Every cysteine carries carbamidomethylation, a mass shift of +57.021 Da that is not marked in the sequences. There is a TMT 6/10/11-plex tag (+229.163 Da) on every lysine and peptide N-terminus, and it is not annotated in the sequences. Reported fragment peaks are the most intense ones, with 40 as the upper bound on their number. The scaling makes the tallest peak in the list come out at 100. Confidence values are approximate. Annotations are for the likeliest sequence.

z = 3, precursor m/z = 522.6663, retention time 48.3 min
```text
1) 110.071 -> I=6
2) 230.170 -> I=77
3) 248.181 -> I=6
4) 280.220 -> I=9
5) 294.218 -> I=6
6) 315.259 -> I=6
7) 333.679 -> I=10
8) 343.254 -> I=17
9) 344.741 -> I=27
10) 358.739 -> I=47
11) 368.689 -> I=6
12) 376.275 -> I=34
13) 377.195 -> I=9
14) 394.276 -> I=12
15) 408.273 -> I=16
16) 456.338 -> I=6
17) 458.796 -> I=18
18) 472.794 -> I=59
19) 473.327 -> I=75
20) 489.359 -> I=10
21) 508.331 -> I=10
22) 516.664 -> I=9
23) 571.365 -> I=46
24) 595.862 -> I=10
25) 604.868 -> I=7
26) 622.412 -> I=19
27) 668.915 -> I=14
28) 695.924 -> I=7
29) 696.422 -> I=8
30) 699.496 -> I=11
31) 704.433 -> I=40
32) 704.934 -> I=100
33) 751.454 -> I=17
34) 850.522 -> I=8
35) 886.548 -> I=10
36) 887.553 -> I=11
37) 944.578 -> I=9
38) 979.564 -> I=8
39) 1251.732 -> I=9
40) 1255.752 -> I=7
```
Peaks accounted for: whole tag (230.170), b4(2+) (472.794), b2(2+) (358.739), y1 (376.275), y3 (622.412), y4 (751.454), b3(2+) (408.273), b6(2+) (595.862), p-18(3+) (516.664), b4 (944.578), y5 (850.522), y6 (979.564), b1(2+) (294.218)
Ranked matches: {"KEVEVFK": "99%"}
PTMs: only the fixed ones | Molecular formula: C65[13C]12H127N12[15N]3O18 | Calculated mass: 1564.9797 Da | Precursor error: -1.7 ppm | Intensity explained: 39% | Cleavages seen: 5 of 6 | Order not fixed by the main ion series: V5-F6

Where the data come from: Species listed for the study: Homo sapiens and Mus musculus. Experimental condition: method: TMT isobaric labelling, high pH reversed-phase fractionation, nanoLC-MS/MS DDA; fraction: fraction 3. Proteolysis: trypsin. Fragmentation mode: HCD.